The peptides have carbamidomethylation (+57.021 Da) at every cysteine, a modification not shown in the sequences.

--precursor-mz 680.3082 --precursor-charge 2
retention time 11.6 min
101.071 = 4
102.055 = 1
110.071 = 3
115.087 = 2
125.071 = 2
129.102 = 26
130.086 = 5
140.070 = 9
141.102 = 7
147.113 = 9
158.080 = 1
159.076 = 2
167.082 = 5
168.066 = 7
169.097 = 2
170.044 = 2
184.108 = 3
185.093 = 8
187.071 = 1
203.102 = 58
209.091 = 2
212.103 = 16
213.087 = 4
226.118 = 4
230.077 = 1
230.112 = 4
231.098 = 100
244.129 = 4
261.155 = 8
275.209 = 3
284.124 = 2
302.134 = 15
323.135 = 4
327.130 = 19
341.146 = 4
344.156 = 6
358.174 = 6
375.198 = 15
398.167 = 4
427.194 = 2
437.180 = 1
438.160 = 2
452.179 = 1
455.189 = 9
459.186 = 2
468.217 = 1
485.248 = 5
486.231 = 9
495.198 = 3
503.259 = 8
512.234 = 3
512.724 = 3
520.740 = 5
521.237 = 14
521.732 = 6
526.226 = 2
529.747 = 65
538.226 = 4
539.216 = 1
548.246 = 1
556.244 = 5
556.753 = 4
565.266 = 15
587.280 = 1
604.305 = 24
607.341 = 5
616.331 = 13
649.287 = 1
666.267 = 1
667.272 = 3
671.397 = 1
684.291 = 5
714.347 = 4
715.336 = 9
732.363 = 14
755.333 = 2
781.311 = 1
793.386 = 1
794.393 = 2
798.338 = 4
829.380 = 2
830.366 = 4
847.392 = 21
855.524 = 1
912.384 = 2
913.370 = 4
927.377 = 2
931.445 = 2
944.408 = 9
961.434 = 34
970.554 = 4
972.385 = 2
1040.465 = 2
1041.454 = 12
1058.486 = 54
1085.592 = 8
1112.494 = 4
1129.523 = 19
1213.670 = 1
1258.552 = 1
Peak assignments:
147.113,y1+
261.155,y2+
375.198,y3+
503.259,y4+
604.305,y5+
732.363,y6+
847.392,y7+
961.434,y8+
1058.486,y9+
529.747,y9++
1129.523,y10+
565.266,y10++
231.098,b2+
302.134,b3+
129.102,y1-H2O+
130.086,y1-NH3+
244.129,y2-NH3+
358.174,y3-NH3+
485.248,y4-H2O+
486.231,y4-NH3+
587.280,y5-NH3+
714.347,y6-H2O+
715.336,y6-NH3+
829.380,y7-H2O+
830.366,y7-NH3+
944.408,y8-NH3+
1041.454,y9-NH3+
520.740,y9-H2O++
521.237,y9-NH3++
1112.494,y10-NH3+
556.753,y10-NH3++
213.087,b2-H2O+
284.124,b3-H2O+
203.102,a2+
141.102,int(AP-CO)
169.097,int(AP)
184.108,int(PN-CO)
212.103,int(PN)
230.077,int(ND)
230.112,int(QT)
327.130,int(PND)
344.156,int(TQN)
398.167,int(APND)
455.189,int(PNDQ)
459.186,int(NDQT)
684.291,int(PNDQTQ)
101.071,Imm-Q
102.055,Imm-E
Sequence: TEAPNDQTQNNK (0.99)
Mods: none
Chemical formula: C53H86N18O24
Calculated monoisotopic mass: 1358.6062 Da
Cleavages seen: 10 of 11
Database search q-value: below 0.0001
Measured neutral mass: 1358.602 Da
Residues the ladder does not order: T1-E2

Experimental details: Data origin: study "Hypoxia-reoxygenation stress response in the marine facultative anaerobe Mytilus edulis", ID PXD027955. Sample: Mytilus edulis. Experimental condition: material: digestive gland mitochondria; extract: phosphoprotein enrichment; treatment: hypoxia-reoxygenation (10 min anoxia, 15 min reoxygenation). Protease for the digest: trypsin. The instrument in this experiment was Q Exactive.